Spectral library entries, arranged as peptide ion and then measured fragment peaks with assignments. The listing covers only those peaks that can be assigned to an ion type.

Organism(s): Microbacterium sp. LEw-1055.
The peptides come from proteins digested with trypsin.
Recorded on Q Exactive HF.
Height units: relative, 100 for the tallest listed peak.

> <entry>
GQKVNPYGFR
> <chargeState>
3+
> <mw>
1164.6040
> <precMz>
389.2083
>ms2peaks
84.045: 6% [imm(Q-NH3)]
84.081: 66% [imm(K-NH3)]
112.087: 6% [imm(R-NH3)]
120.081: 23% [imm(F)]
129.112: 5% [imm(R)]
136.076: 56% [imm(Y)]
158.092: 22% [a2]
169.061: 13% [b2-NH3]
175.119: 57% [y1]
177.102: 24% [int(GF-CO)]
186.088: 14% [b2]
205.098: 4% [int(GF)]
305.160: 4% [y2-NH3]
322.188: 4% [y2]
362.184: 6% [y3-NH3]
379.209: 100% [y3]
395.241: 6% [b4-H2O]
413.249: 15% [b4]
510.266: 6% [b5-NH3]
525.249: 4% [y4-NH3]
527.295: 16% [b5]
542.271: 44% [y4]
639.319: 20% [y5]
Probability: 0.99

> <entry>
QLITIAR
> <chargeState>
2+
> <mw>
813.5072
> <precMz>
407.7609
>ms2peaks
74.061: 3% [imm(T)]
84.045: 10% [imm(Q-NH3)]
86.097: 100% [imm(L/I)]
112.087: 3% [imm(R-NH3)]
158.092: 4% [y1-NH3]
175.119: 27% [y1]
214.156: 10% [a2]
224.139: 15% [b2-H2O]
229.130: 8% [y2-NH3]
246.156: 9% [y2]
359.240: 4% [y3]
460.285: 19% [y4]
573.372: 16% [y5]
Probability: 0.99

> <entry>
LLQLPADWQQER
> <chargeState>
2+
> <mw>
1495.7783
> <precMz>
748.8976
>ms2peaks
175.119: 27% [y1]
199.181: 53% [a2]
211.144: 11% [int(LP)]
214.155: 29% [int(LQ-CO)]
227.175: 45% [b2]
242.150: 45% [int(LQ)]
355.233: 74% [b3]
746.357: 46% [y5]
1029.476: 100% [y8]
1142.571: 13% [y9]
Probability: 0.99

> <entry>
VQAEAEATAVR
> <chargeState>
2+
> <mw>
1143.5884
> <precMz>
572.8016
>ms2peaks
101.072: 5% [imm(Q)]
102.055: 5% [imm(E)]
172.108: 7% [int(QA-CO)]
175.119: 39% [y1]
200.103: 6% [int(QA)]
200.139: 7% [a2]
201.087: 17% [int(AE)]
211.107: 49% [b2-NH3]
228.135: 100% [b2]
257.160: 7% [y2-NH3]
272.125: 6% [int(AEA)]
274.189: 6% [y2]
299.171: 19% [b3]
345.223: 5% [y3]
446.272: 8% [y4]
517.311: 42% [y5]
646.349: 24% [y6]
717.388: 44% [y7]
846.432: 23% [y8]
917.471: 88% [y9]
1028.494: 8% [y10-NH3]
Probability: 0.99

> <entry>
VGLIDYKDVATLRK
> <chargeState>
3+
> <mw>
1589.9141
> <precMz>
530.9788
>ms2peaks
129.102: 100% [a2]
136.076: 29% [imm(Y)]
143.117: 30% [int(GL-CO)]
157.097: 24% [b2]
171.112: 20% [int(GL)]
229.117: 5% [int(ID)]
270.181: 5% [b3]
292.165: 15% [int(YK)]
342.203: 5% [int(LID)]
517.344: 14% [y4]
588.382: 25% [y5]
687.448: 28% [y6]
802.477: 35% [y7]
Probability: 0.99